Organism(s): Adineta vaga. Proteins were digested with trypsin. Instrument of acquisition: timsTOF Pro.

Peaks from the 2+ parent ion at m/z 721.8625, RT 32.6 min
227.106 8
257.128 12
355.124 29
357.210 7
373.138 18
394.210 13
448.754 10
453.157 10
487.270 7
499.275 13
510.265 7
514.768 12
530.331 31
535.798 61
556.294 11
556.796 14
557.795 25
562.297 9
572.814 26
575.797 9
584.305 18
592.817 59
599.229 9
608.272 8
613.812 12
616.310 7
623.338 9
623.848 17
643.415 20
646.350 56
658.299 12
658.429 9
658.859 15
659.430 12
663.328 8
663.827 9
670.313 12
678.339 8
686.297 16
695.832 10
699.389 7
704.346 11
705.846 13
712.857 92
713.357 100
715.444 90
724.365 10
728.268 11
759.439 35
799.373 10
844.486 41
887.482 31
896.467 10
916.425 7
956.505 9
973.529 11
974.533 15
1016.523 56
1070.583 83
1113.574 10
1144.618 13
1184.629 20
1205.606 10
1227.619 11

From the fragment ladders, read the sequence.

The precursor ion at m/z 721.8625 carries charge 2+, so its neutral mass is 1441.710 Da.

y series (read from the C-terminus; start 19.018, water plus a proton):
y ion 530.331: +511.313 = residues left unassigned
y ion 658.429: +128.098 = K
y ion 715.444: +57.015 = G
y ion 844.486: +129.042 = E
y ion 973.529: +129.043 = E
y ion 1070.583: +97.054 = P
y ion 1184.629: +114.046 = N
Taking the last y ion from MH+ leaves 258.09 = tentatively E + E

b ladder, starting at 1.007 for a proton, read from the N-terminus:
b ion 373.138: +372.131 = residues left unassigned
b ion 599.229: +226.091 = maybe E + P; order not shown
b ion 728.268: +129.039 = E

That gives <258.09>NPEEGK<511.313>; these steps do not settle the rest.

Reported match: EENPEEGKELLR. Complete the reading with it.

Gap 258.09 -> EE (258.085)
Gap 511.313 -> ELLR (511.312)
The peptide's calculated mass is 1441.705 Da.

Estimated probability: 99%
Assignments:
ion	m/z
b3-H2O	355.124
b3	373.138
b4-NH3	453.157
y8²⁺	487.270
y4	530.331
y9²⁺	535.798
y10-NH3²⁺	584.305
y10²⁺	592.817
b5	599.229
y5	658.429
parent-H2O²⁺	712.857
parent-NH3²⁺	713.357
y6	715.444
b6	728.268
y7	844.486
y8-NH3	956.505
y8	973.529
y9	1070.583
y10	1184.629